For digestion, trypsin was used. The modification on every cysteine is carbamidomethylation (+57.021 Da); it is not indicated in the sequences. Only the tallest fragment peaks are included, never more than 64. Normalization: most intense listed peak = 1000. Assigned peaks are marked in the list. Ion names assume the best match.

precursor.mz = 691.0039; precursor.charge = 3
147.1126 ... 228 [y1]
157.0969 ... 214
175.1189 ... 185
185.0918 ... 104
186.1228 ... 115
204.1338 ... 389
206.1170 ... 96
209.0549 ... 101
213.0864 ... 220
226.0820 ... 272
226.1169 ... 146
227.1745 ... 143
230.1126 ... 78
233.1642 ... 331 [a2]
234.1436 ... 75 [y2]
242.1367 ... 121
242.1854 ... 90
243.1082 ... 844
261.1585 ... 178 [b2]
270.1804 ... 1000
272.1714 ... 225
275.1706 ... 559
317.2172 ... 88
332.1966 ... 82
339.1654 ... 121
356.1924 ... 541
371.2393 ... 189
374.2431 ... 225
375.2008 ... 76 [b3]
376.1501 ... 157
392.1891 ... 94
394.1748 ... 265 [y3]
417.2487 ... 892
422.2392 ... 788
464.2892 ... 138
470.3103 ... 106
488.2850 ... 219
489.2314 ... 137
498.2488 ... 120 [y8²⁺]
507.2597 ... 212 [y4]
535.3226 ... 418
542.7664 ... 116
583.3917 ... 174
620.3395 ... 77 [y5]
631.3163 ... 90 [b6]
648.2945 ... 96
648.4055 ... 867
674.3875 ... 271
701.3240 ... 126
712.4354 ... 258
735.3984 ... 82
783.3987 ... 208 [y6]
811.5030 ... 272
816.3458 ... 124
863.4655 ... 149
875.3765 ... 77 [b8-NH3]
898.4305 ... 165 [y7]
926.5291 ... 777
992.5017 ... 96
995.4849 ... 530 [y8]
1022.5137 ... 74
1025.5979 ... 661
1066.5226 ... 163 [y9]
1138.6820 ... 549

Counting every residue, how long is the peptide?
Its length is 18 residues.

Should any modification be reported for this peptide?
No, nothing to report.

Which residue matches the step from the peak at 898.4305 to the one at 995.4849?
That is a gap of 97.0544, so it matches proline (P) (residue mass 97.0528).

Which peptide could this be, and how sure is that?
#1 FINAGQTCIAPDYLLCSK (99%)

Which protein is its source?
Aldehyde dehydrogenase domain-containing protein (5575931, A0A903USJ6, Aedes aegypti), residues 365 to 382 (shared; other genes: 3).